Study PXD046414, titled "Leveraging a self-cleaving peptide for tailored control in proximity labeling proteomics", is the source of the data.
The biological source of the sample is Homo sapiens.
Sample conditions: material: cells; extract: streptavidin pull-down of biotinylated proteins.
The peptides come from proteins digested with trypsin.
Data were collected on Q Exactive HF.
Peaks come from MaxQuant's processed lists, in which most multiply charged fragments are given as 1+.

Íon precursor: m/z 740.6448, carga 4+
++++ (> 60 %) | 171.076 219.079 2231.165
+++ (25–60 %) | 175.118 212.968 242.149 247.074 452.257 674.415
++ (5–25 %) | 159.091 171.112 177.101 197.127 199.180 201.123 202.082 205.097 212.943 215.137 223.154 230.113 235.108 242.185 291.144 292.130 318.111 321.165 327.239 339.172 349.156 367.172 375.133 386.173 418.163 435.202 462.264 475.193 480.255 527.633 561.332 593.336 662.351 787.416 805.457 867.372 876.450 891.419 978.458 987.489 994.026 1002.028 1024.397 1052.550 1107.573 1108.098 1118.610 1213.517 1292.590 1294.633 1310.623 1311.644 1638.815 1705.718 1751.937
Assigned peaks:
175.12	y1
230.11	b3
349.16	b4-H2O
367.17	b4
452.26	a5
462.26	y4
480.26	b5
561.33	y5
593.34	b6
674.42	y6
1052.55	b10
1294.63	y12
1311.64	b13
Best candidate: AGTHILCIKDMAGLLKPTACTM[Oxidation]LVSSLR
ID confidence: tentative, 50%
Lower-ranked matches: AGTHILCIKDM[Oxidation]AGLLKPTACTMLVSSLR - tentative, 40%
Precursor neutral mass: 2958.550 Da